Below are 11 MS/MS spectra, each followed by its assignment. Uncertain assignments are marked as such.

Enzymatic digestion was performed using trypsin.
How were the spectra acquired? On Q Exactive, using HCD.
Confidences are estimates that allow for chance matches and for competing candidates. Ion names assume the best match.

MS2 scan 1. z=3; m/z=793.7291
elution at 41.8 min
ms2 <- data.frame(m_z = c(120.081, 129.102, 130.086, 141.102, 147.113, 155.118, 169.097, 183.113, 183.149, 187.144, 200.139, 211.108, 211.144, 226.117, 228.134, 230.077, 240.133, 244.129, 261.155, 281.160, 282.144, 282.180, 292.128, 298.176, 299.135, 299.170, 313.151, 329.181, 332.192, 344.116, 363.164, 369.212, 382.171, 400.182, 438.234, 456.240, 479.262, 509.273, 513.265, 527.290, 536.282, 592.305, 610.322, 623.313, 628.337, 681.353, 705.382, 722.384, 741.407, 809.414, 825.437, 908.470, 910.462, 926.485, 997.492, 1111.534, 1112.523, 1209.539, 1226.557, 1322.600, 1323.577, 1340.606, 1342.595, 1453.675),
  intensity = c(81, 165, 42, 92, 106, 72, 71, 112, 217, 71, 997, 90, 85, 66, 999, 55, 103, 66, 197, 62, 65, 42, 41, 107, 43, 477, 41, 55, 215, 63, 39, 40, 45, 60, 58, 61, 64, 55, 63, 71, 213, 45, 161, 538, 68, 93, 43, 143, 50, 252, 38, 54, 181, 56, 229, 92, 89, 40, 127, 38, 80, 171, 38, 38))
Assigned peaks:
y(1)+: 147.113
y(2)+: 261.155
y(3)+: 332.192
y(4)+: 479.262
y(4)++: 240.133
y(5)+: 536.282
y(6)+: 623.313
y(7)+: 722.384
y(8)+: 809.414
y(9)+: 910.462
y(10)+: 997.492
y(11)+: 1112.523
y(12)+: 1226.557
y(13)+: 1340.606
b(2)+: 228.134
b(3)+: 299.170
b(9)+: 825.437
b(10)+: 926.485
y(1)-H2O+: 129.102
y(1)-NH3+: 130.086
y(2)-NH3+: 244.129
y(12)-NH3+: 1209.539
y(13)-H2O+: 1322.600
y(13)-NH3+: 1323.577
b(2)-NH3+: 211.108
b(3)-H2O+: 281.160
b(3)-NH3+: 282.144
a(2)+: 200.139
int. AP-CO: 141.102
int. AP: 169.097
int. PI-CO: 183.149
int. PI: 211.144
int. NN[Deamidated]: 230.077
int. IAP: 282.180
int. SGF: 292.128
int. PIS: 298.176
int. TIN: 329.181
int. SGFA: 363.164
int. APIS: 369.212
imm F: 120.081
Best candidate: NIAPISGTATINNN[Deamidated]STSVSGFANK
Assignment confidence: 0.55
Next best: NIAPISGTATINN[Deamidated]NSTSVSGFANK [0.40]

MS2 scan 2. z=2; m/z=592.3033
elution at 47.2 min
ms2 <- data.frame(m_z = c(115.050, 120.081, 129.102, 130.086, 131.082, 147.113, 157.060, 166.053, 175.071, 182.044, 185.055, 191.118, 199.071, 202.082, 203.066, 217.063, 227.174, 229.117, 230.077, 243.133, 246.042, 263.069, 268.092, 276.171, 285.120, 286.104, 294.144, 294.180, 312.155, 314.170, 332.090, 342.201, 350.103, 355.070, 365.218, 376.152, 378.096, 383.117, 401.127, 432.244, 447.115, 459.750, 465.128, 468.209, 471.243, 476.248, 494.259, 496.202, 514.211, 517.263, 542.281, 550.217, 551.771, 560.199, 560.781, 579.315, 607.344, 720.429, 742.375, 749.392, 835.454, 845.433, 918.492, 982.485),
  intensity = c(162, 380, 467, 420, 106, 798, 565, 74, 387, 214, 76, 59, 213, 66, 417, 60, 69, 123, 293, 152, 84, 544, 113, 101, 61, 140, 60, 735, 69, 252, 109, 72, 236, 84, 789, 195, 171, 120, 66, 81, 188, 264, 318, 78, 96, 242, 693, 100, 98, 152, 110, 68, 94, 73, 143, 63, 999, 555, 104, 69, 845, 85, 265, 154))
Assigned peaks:
y(1)+: 147.113
y(4)+: 432.244
y(5)+: 579.315
y(6)+: 742.375
b(2)+: 230.077
y(1)-H2O+: 129.102
y(1)-NH3+: 130.086
a(2)+: 202.082
imm F: 120.081
Best candidate: NN[Deamidated]IVYFGLDK
Assignment confidence: 0.65
Next best: N[Deamidated]NIVYFGLDK [0.10]

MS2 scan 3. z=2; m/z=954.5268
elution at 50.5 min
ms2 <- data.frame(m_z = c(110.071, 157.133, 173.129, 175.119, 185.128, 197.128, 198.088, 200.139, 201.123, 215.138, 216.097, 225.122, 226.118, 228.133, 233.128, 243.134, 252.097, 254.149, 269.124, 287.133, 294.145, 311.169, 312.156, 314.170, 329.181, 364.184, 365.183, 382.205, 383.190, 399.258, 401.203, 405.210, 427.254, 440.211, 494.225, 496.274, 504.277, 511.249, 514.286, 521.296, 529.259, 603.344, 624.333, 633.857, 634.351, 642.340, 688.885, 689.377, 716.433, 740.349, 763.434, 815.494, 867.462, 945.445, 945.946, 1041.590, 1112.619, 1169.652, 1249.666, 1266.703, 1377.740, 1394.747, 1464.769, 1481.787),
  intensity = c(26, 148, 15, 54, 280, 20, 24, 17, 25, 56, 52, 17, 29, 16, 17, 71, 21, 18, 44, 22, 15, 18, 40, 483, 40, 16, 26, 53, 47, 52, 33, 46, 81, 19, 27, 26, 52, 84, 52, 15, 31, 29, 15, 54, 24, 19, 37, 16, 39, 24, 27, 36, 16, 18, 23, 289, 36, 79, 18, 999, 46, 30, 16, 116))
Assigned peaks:
y(1)+: 175.119
y(3)+: 405.210
y(4)+: 504.277
y(5)+: 603.344
y(6)+: 716.433
y(7)+: 815.494
y(9)+: 1041.590
y(9)++: 521.296
y(10)+: 1112.619
y(11)+: 1169.652
y(12)+: 1266.703
y(12)++: 633.857
y(13)+: 1394.747
y(14)+: 1481.787
b(2)+: 185.128
b(3)+: 314.170
b(4)+: 427.254
b(5)+: 514.286
b(6)+: 642.340
b(9)+: 867.462
y(2)-NH3+: 287.133
y(12)-NH3+: 1249.666
y(13)-NH3+: 1377.740
y(13)-H2O++: 688.885
y(13)-NH3++: 689.377
y(14)-NH3+: 1464.769
b(5)-H2O+: 496.274
b(6)-H2O+: 624.333
a(2)+: 157.133
a(4)+: 399.258
int. IS-CO: 173.129
int. SQ-H2O: 198.088
int. IS: 201.123
int. IE-CO: 215.138
int. SQ: 216.097
int. IE-H2O: 225.122
int. QP: 226.118
int. IE: 243.134
int. ISQ-H2O: 311.169
int. ISQ: 329.181
Best candidate: AIEISQPGAPEVLVVTER
Assignment confidence: 0.99

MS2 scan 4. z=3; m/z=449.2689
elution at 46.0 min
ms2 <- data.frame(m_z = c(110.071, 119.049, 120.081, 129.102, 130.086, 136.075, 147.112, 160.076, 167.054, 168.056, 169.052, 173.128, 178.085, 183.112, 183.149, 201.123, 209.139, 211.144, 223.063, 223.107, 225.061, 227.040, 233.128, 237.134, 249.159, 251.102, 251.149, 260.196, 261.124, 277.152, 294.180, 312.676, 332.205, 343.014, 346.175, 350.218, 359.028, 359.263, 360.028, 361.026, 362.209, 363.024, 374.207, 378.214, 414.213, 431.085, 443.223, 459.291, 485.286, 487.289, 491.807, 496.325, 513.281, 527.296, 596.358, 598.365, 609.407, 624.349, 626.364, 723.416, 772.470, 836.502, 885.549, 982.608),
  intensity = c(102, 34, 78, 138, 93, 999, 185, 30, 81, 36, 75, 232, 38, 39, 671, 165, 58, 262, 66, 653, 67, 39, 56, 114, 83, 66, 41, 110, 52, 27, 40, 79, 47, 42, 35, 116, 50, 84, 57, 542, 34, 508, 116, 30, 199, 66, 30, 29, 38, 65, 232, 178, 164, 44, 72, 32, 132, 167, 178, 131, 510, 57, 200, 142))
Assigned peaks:
y(1)+: 147.112
y(2)+: 260.196
y(3)+: 359.263
y(4)+: 496.325
y(5)+: 609.407
y(6)+: 772.470
y(7)+: 885.549
y(8)+: 982.608
y(8)++: 491.807
b(2)+: 201.123
y(1)-H2O+: 129.102
y(1)-NH3+: 130.086
b(2)-H2O+: 183.112
b(3)-H2O+: 346.175
b(4)-H2O+: 443.223
a(2)+: 173.128
int. LHV: 350.218
int. YPI: 374.207
int. YLH: 414.213
int. PIYL: 487.289
int. YLHV: 513.281
int. IYLH: 527.296
int. PIYLH: 624.349
int. PIYLHV: 723.416
imm H: 110.071
imm Y: 136.075
Best candidate: ISYPIYLHVLK
Assignment confidence: 0.99
Termini: one end was not made by the enzyme

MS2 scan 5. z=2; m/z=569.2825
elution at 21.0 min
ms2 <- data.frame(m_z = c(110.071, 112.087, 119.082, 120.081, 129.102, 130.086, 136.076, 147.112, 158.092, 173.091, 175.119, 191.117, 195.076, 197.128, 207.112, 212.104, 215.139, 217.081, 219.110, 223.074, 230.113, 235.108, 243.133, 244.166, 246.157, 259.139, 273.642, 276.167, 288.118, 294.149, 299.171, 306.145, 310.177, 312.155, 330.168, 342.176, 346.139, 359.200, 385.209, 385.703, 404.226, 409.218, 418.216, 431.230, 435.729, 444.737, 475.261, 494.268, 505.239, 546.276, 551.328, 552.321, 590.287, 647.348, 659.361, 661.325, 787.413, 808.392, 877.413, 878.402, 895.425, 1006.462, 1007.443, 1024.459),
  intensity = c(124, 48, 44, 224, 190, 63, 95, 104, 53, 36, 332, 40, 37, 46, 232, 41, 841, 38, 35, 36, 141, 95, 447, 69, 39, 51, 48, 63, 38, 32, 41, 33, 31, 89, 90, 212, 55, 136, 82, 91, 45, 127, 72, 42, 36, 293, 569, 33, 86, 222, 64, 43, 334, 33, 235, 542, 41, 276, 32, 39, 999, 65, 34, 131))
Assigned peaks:
y(1)+: 175.119
y(2)+: 276.167
y(3)+: 404.226
y(4)+: 475.261
y(5)+: 590.287
y(6)+: 661.325
y(7)+: 808.392
y(8)+: 895.425
y(9)+: 1024.459
b(2)+: 243.133
b(3)+: 330.168
y(1)-NH3+: 158.092
y(2)-NH3+: 259.139
y(8)-H2O+: 877.413
y(8)-NH3+: 878.402
y(9)-H2O+: 1006.462
y(9)-NH3+: 1007.443
b(3)-H2O+: 312.155
a(2)+: 215.139
int. FA-CO: 191.117
int. SF-CO: 207.112
int. QT-H2O: 212.104
int. ES: 217.081
int. FA: 219.110
int. QT: 230.113
int. SF: 235.108
int. SFA: 306.145
imm R-NH3: 112.087
imm F: 120.081
Best candidate: LESFADAQTR
Assignment confidence: 0.99

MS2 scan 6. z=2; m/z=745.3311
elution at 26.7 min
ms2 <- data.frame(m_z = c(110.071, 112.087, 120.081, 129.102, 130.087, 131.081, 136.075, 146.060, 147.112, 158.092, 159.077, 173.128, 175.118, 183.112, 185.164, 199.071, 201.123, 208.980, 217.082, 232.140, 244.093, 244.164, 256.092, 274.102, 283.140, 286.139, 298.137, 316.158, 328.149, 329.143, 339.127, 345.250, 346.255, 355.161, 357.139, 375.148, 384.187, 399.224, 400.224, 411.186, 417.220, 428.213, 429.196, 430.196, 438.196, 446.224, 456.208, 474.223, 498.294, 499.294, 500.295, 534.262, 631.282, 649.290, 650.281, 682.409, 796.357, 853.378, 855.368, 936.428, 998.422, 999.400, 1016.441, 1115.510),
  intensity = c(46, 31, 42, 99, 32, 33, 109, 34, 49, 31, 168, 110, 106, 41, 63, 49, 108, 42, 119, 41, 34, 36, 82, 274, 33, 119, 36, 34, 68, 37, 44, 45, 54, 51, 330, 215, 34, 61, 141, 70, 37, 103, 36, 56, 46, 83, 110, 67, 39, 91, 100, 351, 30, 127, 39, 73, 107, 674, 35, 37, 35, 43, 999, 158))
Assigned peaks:
y(1)+: 175.118
y(2)+: 232.140
y(5)+: 534.262
y(6)+: 649.290
y(7)+: 796.357
y(8)+: 853.378
y(9)+: 1016.441
y(10)+: 1115.510
b(2)+: 159.077
b(3)+: 274.102
b(4)+: 375.148
b(5)+: 474.223
y(1)-NH3+: 158.092
y(3)-NH3+: 316.158
y(6)-H2O+: 631.282
b(3)-H2O+: 256.092
b(4)-H2O+: 357.139
b(5)-H2O+: 456.208
a(2)+: 131.081
a(5)+: 446.224
int. TV-CO: 173.128
int. TV-H2O: 183.112
int. DT-H2O: 199.071
int. TV: 201.123
int. DT: 217.082
imm R-NH3: 112.087
imm F: 120.081
imm Y: 136.075
Best candidate: TGDTVYGFN[Deamidated]SNTGR
Assignment confidence: 0.98

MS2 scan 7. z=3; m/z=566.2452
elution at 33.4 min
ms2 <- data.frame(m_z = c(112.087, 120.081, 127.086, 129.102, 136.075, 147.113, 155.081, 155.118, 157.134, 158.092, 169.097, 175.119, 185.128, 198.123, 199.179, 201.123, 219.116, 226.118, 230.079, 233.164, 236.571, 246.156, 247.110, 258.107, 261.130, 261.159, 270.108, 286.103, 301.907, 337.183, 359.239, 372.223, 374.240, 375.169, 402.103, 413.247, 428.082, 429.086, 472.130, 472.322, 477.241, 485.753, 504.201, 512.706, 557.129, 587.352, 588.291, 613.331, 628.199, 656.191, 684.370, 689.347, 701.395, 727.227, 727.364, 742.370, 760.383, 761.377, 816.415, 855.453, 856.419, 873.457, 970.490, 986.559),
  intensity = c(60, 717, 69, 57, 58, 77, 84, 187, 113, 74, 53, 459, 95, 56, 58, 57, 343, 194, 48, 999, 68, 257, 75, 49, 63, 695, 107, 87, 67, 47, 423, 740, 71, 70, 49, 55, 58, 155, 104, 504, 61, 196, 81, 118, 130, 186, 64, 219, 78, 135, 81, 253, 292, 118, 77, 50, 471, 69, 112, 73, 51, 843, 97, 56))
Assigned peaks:
y(1)+: 175.119
y(2)+: 246.156
y(3)+: 359.239
y(4)+: 472.322
y(5)+: 587.352
y(6)+: 701.395
y(7)+: 816.415
y(9)+: 970.490
y(9)++: 485.753
b(2)+: 247.110
b(3)+: 375.169
b(4)+: 557.129
b(5)+: 656.191
b(6)+: 727.227
y(1)-NH3+: 158.092
y(6)-NH3+: 684.370
y(8)-NH3+: 856.419
y(9)-NH3++: 477.241
a(2)+: 219.116
a(5)+: 628.199
int. APG: 226.118
int. PGD: 270.108
imm R-NH3: 112.087
Best candidate: M[Oxidation]VQEVAPGDNDLLAR and an iron(III) ion in place of three protons (+52.911 Da), position not fixed by the fragments
Assignment confidence: 0.90

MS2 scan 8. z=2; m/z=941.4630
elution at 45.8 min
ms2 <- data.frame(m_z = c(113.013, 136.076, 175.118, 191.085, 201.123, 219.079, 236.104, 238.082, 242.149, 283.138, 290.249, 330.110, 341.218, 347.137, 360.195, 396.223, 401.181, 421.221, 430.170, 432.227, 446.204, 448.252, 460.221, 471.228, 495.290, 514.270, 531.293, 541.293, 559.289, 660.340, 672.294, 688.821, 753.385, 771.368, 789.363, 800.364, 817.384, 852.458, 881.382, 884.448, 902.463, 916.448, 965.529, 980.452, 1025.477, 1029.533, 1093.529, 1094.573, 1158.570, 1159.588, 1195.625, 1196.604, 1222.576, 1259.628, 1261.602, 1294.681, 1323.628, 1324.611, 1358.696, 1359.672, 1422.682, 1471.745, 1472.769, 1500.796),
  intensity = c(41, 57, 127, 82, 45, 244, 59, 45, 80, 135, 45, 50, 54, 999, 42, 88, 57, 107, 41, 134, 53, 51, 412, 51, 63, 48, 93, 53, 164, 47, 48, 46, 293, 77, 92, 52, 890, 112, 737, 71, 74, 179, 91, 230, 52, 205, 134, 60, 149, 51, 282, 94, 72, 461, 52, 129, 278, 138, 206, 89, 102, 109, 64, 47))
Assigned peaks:
y(1)+: 175.118
y(7)+: 881.382
y(8)+: 980.452
y(9)+: 1093.529
y(10)+: 1222.576
y(11)+: 1323.628
y(12)+: 1422.682
b(2)+: 219.079
b(3)+: 347.137
b(4)+: 460.221
b(5)+: 559.289
b(6)+: 660.340
b(8)+: 902.463
b(3)-CH4SO+: 283.138
b(3)-NH3+: 330.110
b(4)-CH4SO+: 396.223
b(5)-CH4SO+: 495.290
b(7)-H2O+: 771.368
b(8)-H2O+: 884.448
a(2)+: 191.085
a(4)+: 432.227
a(5)+: 531.293
int. VT: 201.123
int. QL: 242.149
int. QLV: 341.218
Best candidate: M[Oxidation]AQLVTELVPTM[Dioxidation]DMVR
Assignment confidence: 0.45
Next best: M[Oxidation]AQLVTELVPTMDM[Dioxidation]VR [0.45]

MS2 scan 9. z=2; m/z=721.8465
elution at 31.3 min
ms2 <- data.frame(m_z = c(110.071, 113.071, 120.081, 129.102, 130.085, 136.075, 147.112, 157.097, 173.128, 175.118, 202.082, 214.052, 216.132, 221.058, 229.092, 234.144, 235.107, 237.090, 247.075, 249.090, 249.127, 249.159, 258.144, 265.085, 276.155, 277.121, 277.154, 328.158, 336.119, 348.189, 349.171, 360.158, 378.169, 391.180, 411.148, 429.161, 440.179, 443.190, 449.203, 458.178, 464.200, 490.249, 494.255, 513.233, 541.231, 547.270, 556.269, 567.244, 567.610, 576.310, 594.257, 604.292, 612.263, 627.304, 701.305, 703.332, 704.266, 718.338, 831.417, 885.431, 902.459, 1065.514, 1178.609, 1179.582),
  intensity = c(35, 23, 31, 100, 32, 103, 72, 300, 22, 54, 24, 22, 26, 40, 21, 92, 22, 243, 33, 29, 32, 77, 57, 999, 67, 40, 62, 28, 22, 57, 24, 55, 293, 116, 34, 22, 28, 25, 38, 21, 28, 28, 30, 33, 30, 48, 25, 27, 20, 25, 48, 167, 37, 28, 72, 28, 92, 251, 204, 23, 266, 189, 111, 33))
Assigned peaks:
y(1)+: 147.112
y(2)+: 276.155
y(3)+: 391.180
y(4)+: 490.249
y(5)+: 547.270
y(6)+: 604.292
y(7)+: 718.338
y(8)+: 831.417
y(9)+: 902.459
y(10)+: 1065.514
y(11)+: 1178.609
b(2)+: 265.085
b(3)+: 378.169
b(4)+: 541.231
b(5)+: 612.263
y(1)-H2O+: 129.102
y(1)-NH3+: 130.085
y(2)-H2O+: 258.144
y(7)-NH3+: 701.305
y(9)-NH3+: 885.431
b(2)-H2O+: 247.075
b(3)-H2O+: 360.158
b(5)-H2O+: 594.257
a(2)+: 237.090
a(4)+: 513.233
int. GV: 157.097
int. NGG: 229.092
int. YA: 235.107
int. M[Dioxidation]L-CO: 249.127
int. LY-CO: 249.159
int. M[Dioxidation]L: 277.121
int. LY: 277.154
int. NGGV: 328.158
int. LYA: 348.189
imm Y: 136.075
Best candidate: TM[Dioxidation]LYAINGGVDEK
Assignment confidence: 0.90

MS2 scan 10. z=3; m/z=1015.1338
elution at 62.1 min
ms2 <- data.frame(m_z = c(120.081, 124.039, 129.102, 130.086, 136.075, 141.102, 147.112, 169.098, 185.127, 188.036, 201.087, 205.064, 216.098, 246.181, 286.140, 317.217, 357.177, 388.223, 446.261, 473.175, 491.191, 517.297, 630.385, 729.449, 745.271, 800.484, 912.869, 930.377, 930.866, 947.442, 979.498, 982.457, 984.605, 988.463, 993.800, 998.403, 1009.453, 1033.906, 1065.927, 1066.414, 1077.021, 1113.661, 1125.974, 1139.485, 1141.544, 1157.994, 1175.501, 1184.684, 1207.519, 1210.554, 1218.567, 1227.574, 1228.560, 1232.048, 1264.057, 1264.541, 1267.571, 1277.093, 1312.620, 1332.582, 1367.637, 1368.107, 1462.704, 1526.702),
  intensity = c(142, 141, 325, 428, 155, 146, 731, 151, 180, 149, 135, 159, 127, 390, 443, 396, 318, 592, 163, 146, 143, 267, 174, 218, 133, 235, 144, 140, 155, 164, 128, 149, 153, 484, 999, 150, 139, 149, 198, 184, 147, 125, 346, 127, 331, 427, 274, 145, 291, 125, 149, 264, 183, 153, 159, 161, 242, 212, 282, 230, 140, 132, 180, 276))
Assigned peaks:
y(1)+: 147.112
y(2)+: 246.181
y(3)+: 317.217
y(4)+: 446.261
y(5)+: 517.297
y(6)+: 630.385
y(7)+: 729.449
y(8)+: 800.484
y(10)+: 984.605
y(11)+: 1113.661
y(12)+: 1184.684
y(23)++: 1141.544
y(25)++: 1227.574
y(26)++: 1277.093
y(27)++: 1312.620
b(2)+: 205.064
b(5)+: 491.191
y(1)-H2O+: 129.102
y(1)-NH3+: 130.086
y(25)-H2O++: 1218.567
b(5)-H2O+: 473.175
b(8)-NH3+: 745.271
p-CH4SO+++: 993.800
p-NH3+++: 1009.453
imm Y: 136.075
Best candidate: GM[Oxidation]NTAVGDEGGYAPNLGSNAEALAVIAEAVK with a calcium ion in place of two protons (+37.947 Da) (unlocalised)
Assignment confidence: 0.90

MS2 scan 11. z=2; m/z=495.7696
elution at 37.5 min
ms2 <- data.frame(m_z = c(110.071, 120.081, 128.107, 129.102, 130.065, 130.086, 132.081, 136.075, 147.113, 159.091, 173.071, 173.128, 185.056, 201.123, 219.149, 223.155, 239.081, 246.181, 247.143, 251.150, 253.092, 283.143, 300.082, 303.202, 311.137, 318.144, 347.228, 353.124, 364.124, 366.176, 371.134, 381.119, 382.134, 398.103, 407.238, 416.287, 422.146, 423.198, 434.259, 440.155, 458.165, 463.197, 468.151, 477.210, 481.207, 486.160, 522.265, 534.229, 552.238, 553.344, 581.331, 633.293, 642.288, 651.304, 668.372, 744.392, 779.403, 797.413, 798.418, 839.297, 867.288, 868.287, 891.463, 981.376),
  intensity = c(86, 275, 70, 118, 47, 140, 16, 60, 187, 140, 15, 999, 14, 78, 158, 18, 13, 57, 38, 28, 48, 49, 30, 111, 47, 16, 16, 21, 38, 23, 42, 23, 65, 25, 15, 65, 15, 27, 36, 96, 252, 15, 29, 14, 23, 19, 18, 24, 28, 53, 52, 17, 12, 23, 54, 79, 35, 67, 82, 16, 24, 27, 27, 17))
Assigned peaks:
y(1)+: 147.113
y(2)+: 246.181
y(3)+: 347.228
y(4)+: 434.259
y(5)+: 581.331
y(6)+: 744.392
y(7)+: 891.463
b(2)+: 247.143
y(1)-H2O+: 129.102
y(1)-NH3+: 130.086
a(2)+: 219.149
imm F: 120.081
imm Y: 136.075
Best candidate: VFYFSTVK
Assignment confidence: 0.99
Termini: one end was not made by the enzyme